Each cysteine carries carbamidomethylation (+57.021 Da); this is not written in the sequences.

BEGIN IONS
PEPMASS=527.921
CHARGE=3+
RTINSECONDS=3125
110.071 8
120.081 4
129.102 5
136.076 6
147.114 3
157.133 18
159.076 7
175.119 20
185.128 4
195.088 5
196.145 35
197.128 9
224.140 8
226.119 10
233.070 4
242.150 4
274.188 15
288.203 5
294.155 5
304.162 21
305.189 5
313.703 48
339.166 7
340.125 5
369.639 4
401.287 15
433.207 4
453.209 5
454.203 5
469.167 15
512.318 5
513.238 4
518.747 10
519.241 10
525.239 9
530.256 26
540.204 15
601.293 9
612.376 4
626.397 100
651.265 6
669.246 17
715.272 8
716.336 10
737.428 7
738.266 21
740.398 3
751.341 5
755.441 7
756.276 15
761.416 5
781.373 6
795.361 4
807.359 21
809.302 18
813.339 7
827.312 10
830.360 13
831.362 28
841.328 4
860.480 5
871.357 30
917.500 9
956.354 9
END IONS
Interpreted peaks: 626.397 y5; 313.703 y5++; 738.266 b7-H2O; 175.119 y1; 809.302 b8-H2O; 669.246 b6; 540.204 b5; 401.287 y3; 756.276 b7; 469.167 b4; 827.312 b8; 226.119 internal-PQ; 956.354 b9; 110.071 imm(H); 159.076 internal-SA; 737.428 y6-H2O; 755.441 y6; 305.189 y5-NH3++; 340.125 b3; 288.203 y2; 512.318 y4-NH3; 242.150 internal-QL; 369.639 b7-H2O++
Candidate: DSHEAESAEPQLIR - 99%
Elemental formula: C65H104N20O26
Monoisotopic mass: 1580.7431 Da
Explained intensity: 48%
Protein match: 3-oxosteroid 1-dehydrogenase (kstD, P71864)
Location: 246-259
Species: Mycobacterium tuberculosis
Measured neutral mass: 1580.741 Da
Residues whose order the peaks leave open: D1-H3, P10-Q11

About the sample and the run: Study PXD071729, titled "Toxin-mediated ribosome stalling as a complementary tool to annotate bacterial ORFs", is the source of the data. Taxon: Mycobacterium tuberculosis H37Rv. Protease used: trypsin. These spectra were measured on Orbitrap Eclipse.